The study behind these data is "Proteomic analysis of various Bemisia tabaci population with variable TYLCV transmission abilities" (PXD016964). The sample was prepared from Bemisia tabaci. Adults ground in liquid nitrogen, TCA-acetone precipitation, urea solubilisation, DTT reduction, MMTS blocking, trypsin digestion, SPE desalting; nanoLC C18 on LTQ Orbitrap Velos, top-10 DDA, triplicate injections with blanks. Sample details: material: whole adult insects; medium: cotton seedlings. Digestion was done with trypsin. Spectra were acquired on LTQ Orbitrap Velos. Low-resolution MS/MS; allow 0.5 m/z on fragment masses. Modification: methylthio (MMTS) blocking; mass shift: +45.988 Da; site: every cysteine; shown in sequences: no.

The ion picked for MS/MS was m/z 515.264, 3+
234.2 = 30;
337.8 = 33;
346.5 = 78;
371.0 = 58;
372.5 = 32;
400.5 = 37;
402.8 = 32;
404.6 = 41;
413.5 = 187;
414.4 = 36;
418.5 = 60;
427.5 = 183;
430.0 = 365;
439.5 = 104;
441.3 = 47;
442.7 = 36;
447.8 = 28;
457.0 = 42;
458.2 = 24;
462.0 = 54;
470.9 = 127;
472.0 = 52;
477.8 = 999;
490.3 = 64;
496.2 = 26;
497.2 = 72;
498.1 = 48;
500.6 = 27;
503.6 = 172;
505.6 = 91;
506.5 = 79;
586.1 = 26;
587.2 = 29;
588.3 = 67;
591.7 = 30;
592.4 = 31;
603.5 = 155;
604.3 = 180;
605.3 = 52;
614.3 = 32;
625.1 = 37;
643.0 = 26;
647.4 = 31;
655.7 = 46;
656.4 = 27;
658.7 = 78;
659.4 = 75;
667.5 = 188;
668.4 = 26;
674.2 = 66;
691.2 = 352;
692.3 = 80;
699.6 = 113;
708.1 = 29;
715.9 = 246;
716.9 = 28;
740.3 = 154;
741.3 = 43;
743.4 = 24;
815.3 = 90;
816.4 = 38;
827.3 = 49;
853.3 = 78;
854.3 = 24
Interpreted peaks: y2 at 234.2, b8 2+ at 427.5, b9 2+ at 470.9, y13 3+ at 477.8, y4 at 490.3, y9 2+ at 503.6, y5 at 604.3, y5 isotope at 605.3, y6 at 691.2, y6 isotope at 692.3, b13 2+ at 699.6, y13 2+ at 715.9, b7 at 740.3, b7 isotope at 741.3, b8 at 853.3, b8 isotope at 854.3
Top hit: ISHSLSDISNQQSK (confidence 99%)
Modified residues: none; Formula: C63H106N20O25; Intensity explained: 50%; Backbone bonds with an ion: 8 of 13; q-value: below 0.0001; Protein: Uncharacterized protein (BEMITA_LOCUS6367, A0A9P0F3G3); Residues: 214-227; Taxon: Bemisia tabaci; Observed mass: 1542.770 Da; Residues the ladder does not order: S2-L5, S6-D7